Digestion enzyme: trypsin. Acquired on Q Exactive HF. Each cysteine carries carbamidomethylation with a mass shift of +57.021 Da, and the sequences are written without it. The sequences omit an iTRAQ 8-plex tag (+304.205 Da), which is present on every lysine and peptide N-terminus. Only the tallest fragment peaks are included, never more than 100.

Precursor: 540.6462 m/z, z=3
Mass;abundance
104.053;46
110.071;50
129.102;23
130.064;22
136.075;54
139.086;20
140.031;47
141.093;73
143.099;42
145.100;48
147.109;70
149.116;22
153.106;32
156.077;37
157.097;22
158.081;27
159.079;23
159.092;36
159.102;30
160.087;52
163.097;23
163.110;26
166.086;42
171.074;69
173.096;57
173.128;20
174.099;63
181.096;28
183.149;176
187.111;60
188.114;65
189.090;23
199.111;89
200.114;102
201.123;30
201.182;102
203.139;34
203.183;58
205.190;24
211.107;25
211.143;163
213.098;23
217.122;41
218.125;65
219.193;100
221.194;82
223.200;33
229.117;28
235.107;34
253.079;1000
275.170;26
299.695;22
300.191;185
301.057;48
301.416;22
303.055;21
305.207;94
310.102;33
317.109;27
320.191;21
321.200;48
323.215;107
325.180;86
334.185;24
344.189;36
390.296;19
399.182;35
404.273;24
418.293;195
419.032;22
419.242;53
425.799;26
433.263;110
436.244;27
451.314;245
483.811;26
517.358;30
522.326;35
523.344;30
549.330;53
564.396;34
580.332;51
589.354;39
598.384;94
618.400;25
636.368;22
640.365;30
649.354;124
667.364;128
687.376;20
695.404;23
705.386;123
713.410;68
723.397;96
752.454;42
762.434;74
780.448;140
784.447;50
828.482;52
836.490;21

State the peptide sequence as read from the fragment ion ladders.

Charge 3+ and m/z 540.6462 put the neutral mass of the precursor at 1618.917 Da.

The y series goes from the C-terminus, and its starting value is water plus a proton (19.018):
y1 451.314: +432.296 = K(+304.21)
y2 598.384: +147.070 = F
y3 713.410: +115.026 = D
y4 784.447: +71.037 = A
From the final y ion to the whole peptide (MH+): 835.48 = a gap, not read here

The b series is read from the N-terminus and starts from a proton (1.007):
b1 418.293: +417.286 = L/I with the terminal +304.21
b2 549.330: +131.037 = M
b3 636.368: +87.038 = S
b4 723.397: +87.029 = S
b5 836.490: +113.093 = L/I

Peptide match LMSSIADFK; calc. mass 1618.921 Da. Telling L from I takes more than these masses.

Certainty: 99%
Identified fragments:
- imm. M, 104.053
- y_2 2+, 299.695
- a_1, 390.296
- b_1, 418.293
- y_1, 451.314
- b_2, 549.330
- y_2, 598.384
- b_3, 636.368
- y_3-H2O, 695.404
- b_4-H2O, 705.386
- y_3, 713.410
- b_4, 723.397
- y_4, 784.447
- b_5, 836.490